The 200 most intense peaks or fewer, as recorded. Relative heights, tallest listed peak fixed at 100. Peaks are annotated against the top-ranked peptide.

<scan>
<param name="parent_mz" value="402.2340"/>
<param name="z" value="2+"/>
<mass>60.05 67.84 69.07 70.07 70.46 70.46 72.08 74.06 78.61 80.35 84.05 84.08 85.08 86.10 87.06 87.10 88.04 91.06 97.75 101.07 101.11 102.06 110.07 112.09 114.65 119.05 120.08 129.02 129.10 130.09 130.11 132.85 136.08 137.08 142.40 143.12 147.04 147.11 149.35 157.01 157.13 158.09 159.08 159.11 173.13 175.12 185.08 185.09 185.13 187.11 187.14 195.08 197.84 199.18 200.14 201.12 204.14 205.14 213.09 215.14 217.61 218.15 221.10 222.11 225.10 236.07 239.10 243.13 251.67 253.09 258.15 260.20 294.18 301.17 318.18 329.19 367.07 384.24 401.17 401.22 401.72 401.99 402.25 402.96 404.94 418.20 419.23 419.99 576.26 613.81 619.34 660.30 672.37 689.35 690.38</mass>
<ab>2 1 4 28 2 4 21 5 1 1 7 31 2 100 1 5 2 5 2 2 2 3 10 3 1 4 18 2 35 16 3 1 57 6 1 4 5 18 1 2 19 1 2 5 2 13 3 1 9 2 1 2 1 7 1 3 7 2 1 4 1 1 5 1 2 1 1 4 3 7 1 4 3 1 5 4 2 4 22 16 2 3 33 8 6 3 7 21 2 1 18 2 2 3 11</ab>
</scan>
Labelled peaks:
| m/z | ion |
|---|---|
| 60.05 | imm S |
| 74.06 | imm T |
| 84.08 | imm K-NH3 |
| 85.08 | imm K-NH3 13C |
| 86.10 | imm L/I |
| 87.06 | imm N |
| 87.10 | imm L/I 13C |
| 101.11 | imm K |
| 129.10 | y1-H2O |
| 130.09 | y1-NH3 |
| 130.11 | y1-H2O 13C |
| 147.11 | y1 |
| 157.13 | a2 |
| 185.13 | b2 |
| 187.11 | y2-NH3 |
| 204.14 | y2 |
| 301.17 | y6-H2O++ |
| 318.18 | y3 |
| 419.23 | y4 |
| 619.34 | y6 |
| 672.37 | y7-H2O |
| 690.38 | y7 |
Call: IAISTNGK (confidence 99%)
PTMs: none | Calculated monoisotopic mass: 802.4549 Da | Share of listed intensity explained: 42% | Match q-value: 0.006 | Residues the ladder does not order: I3-S4

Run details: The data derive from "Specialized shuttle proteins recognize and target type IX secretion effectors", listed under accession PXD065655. The sample derives from Flavobacterium johnsoniae. Conditions of this sample: strain: CJ1827 (streptomycin-resistant derivative of ATCC 17061); material: cell lysate; medium: Casitone Yeast Extract (CYE); extract: anti-GFP co-immunoprecipitation after DSSO cross-linking. The digest was prepared with trypsin. The mass spectrometer used for acquisition was Q Exactive Plus. These are deconvoluted peaks, so an ion of higher charge, the precursor included, can appear at its 1+ m/z.